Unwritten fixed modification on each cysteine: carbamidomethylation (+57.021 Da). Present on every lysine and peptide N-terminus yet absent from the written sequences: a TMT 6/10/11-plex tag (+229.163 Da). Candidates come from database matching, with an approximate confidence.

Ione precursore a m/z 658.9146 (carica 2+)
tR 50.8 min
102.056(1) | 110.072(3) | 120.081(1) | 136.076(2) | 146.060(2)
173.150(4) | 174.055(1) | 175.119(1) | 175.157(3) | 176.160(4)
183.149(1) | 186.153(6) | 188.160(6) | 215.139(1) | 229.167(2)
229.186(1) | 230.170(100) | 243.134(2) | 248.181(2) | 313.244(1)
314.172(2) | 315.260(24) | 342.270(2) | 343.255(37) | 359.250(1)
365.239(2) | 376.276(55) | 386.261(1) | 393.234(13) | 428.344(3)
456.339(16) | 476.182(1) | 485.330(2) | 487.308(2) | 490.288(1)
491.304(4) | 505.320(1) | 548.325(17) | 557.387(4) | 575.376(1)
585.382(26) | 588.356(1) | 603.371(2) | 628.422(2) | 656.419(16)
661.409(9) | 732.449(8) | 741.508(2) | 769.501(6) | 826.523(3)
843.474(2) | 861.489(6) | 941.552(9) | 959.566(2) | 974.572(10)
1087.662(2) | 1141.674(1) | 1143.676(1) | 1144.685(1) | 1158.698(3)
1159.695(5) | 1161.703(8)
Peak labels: 376.276: y1+ +K, 491.304: y2+ +D, 548.325: y3+ +G, 661.409: y4+ +L, 732.449: y5+ +A, 861.489: y6+ +E, 974.572: y7+ +L, 343.255: b1+ +I, 456.339: b2+ +L, 585.382: b3+ +E, 656.419: b4+ +A, 769.501: b5+ +L, 826.523: b6+ +G, 941.552: b7+ +D, 359.250: y1-NH3+, 843.474: y6-H2O+, 315.260: a1+, 428.344: a2+, 557.387: a3+, 628.422: a4+, 741.508: a5+, 215.139: int. LE-CO, 243.134: int. LE, 314.172: int. LEA, 102.056: Imm-E, 230.170: tag ion
Sequence: ILEALGDK
Match confidence: confident, 99%
PTMs: only the fixed ones
Calculated monoisotopic mass: 1315.8117 Da
Cleavages seen: 7 of 7
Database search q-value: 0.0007
Protein match: Sorbin and SH3 domain containing 2 (Sorbs2, A0A5F8MPQ4)
Residues: 222-229
Protein's organism: Mus musculus
Observed mass: 1315.815 Da
Order not fixed by the main ion series: none

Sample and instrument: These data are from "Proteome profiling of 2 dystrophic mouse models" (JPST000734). Sample: Mus musculus. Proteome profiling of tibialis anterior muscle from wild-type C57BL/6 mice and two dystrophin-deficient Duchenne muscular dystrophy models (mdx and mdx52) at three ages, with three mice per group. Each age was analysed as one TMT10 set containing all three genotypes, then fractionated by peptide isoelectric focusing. Experimental condition: strain: C57BL/6 background; material: tibialis anterior muscle; health: mixed: healthy and Duchenne muscular dystrophy models; multiplexed genotypes: wild type, mdx, mdx52 (3 mice each); fraction: IEF fraction 42. The digest was prepared with trypsin. Spectra from Q Exactive, fragmentation method HCD.